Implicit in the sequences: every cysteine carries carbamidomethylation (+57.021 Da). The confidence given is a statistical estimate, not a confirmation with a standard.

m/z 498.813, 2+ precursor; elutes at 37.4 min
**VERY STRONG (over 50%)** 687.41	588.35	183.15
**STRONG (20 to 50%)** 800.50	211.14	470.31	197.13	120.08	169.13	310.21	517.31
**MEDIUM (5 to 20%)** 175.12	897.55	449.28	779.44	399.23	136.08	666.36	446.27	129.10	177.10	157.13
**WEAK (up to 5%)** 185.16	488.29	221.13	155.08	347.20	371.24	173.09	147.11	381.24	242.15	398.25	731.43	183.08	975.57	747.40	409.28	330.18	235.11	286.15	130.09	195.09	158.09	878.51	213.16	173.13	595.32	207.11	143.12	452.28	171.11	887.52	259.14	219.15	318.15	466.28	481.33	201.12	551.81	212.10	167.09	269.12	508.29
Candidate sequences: {"VPIVAAVATR": "firm"}
Mods: none | Calculated mass: 995.6128 Da | Explained intensity: 71% | Bond coverage: 8 of 9 | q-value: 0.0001 | Residues the ladder does not order: A8-T9
Annotation: internal-VA-CO (143.12), internal-AT-H2O (155.08), y1-NH3 (158.09), a2 (169.13), internal-VA (171.11), internal-AT (173.09), y1 (175.12), internal-PI-CO (183.15), internal-IV-CO (185.16), b2 (197.13), internal-PI (211.14), internal-IV (213.16), internal-VAA (242.15), y2-NH3 (259.14), b3 (310.21), y3-NH3 (330.18), y3 (347.20), b4 (409.28), y4 (446.27), y9^2 (449.28), internal-PIVAA (452.28), y5 (517.31), y6 (588.35), y7 (687.41), y8 (800.50), y9 (897.55)

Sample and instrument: Experimental condition: organism: Metallosphaera javensis; material: whole cells; treatment: none (host monoculture). Digestion: trypsin. The spectra come from Orbitrap Exploris 480, and fragmentation was by HCD.